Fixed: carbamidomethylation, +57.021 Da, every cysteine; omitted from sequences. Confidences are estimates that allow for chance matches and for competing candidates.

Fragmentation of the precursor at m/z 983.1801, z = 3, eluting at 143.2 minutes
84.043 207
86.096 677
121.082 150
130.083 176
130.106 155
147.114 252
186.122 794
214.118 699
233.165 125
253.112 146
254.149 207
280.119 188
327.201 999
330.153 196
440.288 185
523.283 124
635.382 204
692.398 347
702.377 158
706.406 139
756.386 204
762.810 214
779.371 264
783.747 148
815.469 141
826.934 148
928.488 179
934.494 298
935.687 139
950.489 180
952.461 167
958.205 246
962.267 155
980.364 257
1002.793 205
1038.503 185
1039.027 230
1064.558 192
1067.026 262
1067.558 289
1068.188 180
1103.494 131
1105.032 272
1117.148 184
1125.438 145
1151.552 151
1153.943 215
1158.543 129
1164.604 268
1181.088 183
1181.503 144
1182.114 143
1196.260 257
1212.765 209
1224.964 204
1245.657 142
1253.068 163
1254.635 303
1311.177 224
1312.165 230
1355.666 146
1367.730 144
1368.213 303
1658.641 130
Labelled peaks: 147.114 is y1+ +K, 635.382 is y5+, 692.398 is y6+ +G, 950.489 is y8+ +EE, 1164.604 is y10+ +TI, 1067.026 is y20++, 1181.088 is y22++ +DL, 1254.635 is y23++ +F, 1311.177 is y24++ +I, 1367.730 is y25++ +L, 214.118 is b2+ +NV, 327.201 is b3+ +L, 440.288 is b4+ +I, 702.377 is b6+ +FD, 815.469 is b7+ +L, 523.283 is y9-H2O++, 186.122 is a2+, 84.043 is E-H2O immonium, 86.096 is L/I immonium
Interpretation: NVLIFDLGGGTFDVSLLTIEEGIFEVK + a sodium ion in place of a proton (+21.982 Da) (site open), 0.40
Observed mass: 2946.518 Da

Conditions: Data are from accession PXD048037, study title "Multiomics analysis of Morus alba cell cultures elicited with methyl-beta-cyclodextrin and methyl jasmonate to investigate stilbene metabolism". The sample comes from Morus alba. Sample details: material: suspension culture cells; extract: total protein, phenol extraction, tryptic digest. The protein sample was treated with trypsin for digestion. Instrument: 6550 iFunnel Q-TOF LC/MS (fragmentation by CID).